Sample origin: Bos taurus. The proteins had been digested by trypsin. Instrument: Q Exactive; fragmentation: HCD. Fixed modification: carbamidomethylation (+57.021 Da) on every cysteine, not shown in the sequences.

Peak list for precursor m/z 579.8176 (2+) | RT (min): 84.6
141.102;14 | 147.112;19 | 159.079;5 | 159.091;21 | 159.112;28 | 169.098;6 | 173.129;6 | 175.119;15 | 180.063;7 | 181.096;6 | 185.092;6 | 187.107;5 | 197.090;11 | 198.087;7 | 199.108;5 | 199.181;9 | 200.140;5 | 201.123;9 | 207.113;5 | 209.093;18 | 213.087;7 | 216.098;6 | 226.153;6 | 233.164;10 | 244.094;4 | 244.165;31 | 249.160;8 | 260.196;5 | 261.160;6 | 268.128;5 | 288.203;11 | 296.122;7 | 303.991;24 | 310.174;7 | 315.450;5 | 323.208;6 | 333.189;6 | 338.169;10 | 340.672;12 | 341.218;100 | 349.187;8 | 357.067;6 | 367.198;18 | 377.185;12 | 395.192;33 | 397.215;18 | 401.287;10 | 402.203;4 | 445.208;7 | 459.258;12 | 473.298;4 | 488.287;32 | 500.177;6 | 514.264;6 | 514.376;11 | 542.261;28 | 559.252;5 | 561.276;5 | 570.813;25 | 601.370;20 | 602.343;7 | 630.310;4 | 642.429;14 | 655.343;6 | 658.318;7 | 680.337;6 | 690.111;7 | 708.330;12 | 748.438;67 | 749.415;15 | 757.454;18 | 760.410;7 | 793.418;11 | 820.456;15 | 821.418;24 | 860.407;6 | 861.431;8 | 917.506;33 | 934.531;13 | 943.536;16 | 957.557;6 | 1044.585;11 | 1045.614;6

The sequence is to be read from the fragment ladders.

The precursor m/z of 579.8176 at charge 2+ translates to a neutral mass of 1157.621 Da.

Stepping through the y ions from the C-terminus, beginning from water plus a proton (19.018):
y1 175.119: +156.101 = R
y2 288.203: +113.084 = L/I
y3 401.287: +113.084 = L/I
y4 514.376: +113.089 = L/I
y5 642.429: +128.053 = Q
y6 757.454: +115.025 = D
y7 943.536: +186.082 = W
From the last y ion to the whole peptide (MH+): 215.09 = a gap that fits N + T, or Q + S (order open)

The steps fix [215.09]WDQLLLR, where a mass stands for residues that they leave open. Mass does not tell L from I, so L stands for either.

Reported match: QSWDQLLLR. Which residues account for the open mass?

QS accounts for the 215.09 gap (calc. 215.091).
Whole peptide: calculated 1157.619 Da, measured 1157.621.

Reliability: near certain, 99%
Ion assignments:
159.091: W immonium
175.119: y1
198.087: b2-18
216.098: b2
288.203: y2
401.287: y3
500.177: b4-17
514.376: y4
570.813: precursor-18^2+
642.429: y5
757.454: y6
943.536: y7